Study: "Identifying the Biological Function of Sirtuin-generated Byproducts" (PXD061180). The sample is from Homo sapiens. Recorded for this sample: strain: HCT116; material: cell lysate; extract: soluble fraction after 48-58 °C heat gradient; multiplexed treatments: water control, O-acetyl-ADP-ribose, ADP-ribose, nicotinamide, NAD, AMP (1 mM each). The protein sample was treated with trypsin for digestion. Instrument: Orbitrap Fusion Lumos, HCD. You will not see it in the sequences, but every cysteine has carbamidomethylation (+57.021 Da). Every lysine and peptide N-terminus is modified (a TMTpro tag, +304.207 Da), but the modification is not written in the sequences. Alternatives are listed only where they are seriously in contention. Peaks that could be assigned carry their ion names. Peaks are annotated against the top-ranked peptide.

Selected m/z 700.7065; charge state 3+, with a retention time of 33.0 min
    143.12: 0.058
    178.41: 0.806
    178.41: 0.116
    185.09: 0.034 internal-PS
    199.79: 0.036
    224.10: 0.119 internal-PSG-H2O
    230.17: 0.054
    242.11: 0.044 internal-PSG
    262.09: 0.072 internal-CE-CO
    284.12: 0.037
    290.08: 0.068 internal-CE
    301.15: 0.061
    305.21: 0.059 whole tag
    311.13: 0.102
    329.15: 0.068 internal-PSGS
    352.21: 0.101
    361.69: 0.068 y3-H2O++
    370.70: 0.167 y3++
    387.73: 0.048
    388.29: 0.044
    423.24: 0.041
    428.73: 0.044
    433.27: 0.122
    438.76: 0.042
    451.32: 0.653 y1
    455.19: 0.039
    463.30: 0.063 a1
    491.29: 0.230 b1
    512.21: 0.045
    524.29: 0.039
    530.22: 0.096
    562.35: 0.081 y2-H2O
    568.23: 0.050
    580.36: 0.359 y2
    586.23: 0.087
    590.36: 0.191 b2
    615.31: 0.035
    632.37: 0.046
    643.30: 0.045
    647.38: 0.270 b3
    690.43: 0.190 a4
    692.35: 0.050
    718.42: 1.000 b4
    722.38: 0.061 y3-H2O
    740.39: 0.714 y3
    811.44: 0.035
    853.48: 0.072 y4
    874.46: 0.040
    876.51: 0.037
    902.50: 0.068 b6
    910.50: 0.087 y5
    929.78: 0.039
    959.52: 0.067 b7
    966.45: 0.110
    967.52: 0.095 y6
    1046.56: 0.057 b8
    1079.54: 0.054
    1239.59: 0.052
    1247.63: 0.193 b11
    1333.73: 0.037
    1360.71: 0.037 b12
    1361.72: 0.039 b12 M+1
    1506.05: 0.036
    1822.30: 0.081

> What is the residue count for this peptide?
The peptide is 15 residues long.

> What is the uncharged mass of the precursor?
Taking the proton mass 1.00728 off the m/z and then multiplying by 3 gives 2099.098 Da.

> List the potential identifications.
WVGAPSGSSGGICEK
Confidence in the match: near certain
Close rivals: none in contention

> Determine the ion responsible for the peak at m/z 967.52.
Peak at m/z 967.52, assigned y6: the last 6 residues (GGICEK), charge 1+.